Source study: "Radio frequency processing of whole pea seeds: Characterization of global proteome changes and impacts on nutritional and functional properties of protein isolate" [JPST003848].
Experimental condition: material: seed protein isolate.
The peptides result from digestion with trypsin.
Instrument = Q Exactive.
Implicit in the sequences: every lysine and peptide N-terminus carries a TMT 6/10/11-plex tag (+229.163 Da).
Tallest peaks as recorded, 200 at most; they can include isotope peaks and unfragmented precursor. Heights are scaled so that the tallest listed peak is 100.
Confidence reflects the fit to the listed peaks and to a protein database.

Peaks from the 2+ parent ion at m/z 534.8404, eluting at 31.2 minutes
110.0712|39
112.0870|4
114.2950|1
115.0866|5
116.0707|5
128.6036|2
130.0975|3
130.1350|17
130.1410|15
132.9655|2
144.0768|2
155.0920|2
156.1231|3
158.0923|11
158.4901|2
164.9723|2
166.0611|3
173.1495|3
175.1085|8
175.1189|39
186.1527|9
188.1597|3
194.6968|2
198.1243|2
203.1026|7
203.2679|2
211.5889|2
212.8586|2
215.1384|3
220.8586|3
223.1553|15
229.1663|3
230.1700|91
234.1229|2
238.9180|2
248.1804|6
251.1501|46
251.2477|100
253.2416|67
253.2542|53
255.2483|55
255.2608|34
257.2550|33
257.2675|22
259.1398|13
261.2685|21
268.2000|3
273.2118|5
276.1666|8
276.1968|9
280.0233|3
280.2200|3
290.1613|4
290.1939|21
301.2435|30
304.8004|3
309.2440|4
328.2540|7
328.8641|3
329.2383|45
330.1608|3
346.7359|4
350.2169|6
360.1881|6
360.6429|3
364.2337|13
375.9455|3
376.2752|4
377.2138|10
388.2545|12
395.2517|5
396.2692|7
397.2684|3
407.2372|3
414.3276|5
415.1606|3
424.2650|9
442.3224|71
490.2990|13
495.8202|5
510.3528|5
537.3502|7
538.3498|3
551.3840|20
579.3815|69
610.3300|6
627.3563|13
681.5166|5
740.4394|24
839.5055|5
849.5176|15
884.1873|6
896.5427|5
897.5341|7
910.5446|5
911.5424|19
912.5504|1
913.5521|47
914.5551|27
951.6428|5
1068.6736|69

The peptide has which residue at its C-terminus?
Arginine (R).

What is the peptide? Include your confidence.
VLHITTR, confident

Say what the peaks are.
y(1): 175.1189
y(2): 276.1666
y(3): 377.2138
y(4): 490.2990
y(5): 627.3563
y(6): 740.4394
b(1): 329.2383
b(2): 442.3224
b(3): 579.3815
b(4)++: 346.7359
y(1)-NH3: 158.0923
y(2)-NH3: 259.1398
y(3)-NH3: 360.1881
y(5)-NH3: 610.3300
b(5)-H2O++: 388.2545
a(1): 301.2435
a(2): 414.3276
a(3): 551.3840
precursor: 1068.6736
internal LHI: 364.2337
imm H: 110.0712
imm R-NH3: 112.0870
intact tag: 230.1700
reporter ion: 130.1350
reporter ion: 130.1410

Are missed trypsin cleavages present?
Missed sites: 0.

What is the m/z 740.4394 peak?
m/z 740.4394 is y(6): the last 6 residues (LHITTR), charge 1+.

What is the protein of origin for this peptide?
40S ribosomal protein S20-2 (KIW84_032392, A0A9D4XT03, Pisum sativum), residues 97 to 103; it is shared, with other genes numbering 2.

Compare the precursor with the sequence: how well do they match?
That is an error of +0.8 ppm, since the calculated m/z is 534.8400.